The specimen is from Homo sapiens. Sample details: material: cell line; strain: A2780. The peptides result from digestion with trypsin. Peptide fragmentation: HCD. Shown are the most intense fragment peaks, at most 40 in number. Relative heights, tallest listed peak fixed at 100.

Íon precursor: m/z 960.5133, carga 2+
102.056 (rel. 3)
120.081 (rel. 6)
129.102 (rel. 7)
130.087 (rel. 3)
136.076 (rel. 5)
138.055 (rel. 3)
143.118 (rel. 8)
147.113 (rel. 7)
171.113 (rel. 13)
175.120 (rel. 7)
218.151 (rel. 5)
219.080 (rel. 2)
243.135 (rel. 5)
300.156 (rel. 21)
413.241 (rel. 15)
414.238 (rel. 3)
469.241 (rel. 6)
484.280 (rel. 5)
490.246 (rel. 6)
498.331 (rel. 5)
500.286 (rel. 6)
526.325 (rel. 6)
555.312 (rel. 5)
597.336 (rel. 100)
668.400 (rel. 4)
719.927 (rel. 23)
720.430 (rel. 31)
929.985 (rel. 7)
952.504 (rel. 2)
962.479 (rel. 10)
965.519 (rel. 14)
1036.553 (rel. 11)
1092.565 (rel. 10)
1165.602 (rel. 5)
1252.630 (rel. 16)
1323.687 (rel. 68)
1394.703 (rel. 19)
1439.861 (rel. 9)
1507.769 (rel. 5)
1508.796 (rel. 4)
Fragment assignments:
y6 597.336
b13 1323.687
b3 300.156
y14 1394.703
y12 1252.630
b4 413.241
y9 965.519
b2 171.113
y10 1036.553
a2 143.118
y1 147.113
y1-H2O 129.102
y5 500.286
b5 526.325
y11 1165.602
int LE 243.135
a5 498.331
y2 218.151
b7 668.400
E immonium 102.056
y1-NH3 130.087
Assignment: GLELLAASEAPRDPPGQAK
Probability: 99%
Modified residues: none
Elemental formula: C83H138N24O28
Intensity explained: 70%
Backbone bonds with an ion: 12 of 18
Source protein: Active regulator of SIRT1 (RPS19BP1, Q86WX3)
Protein's organism: Homo sapiens
Stretches of unproven order: G1-L2, P11-D13, P15-Q17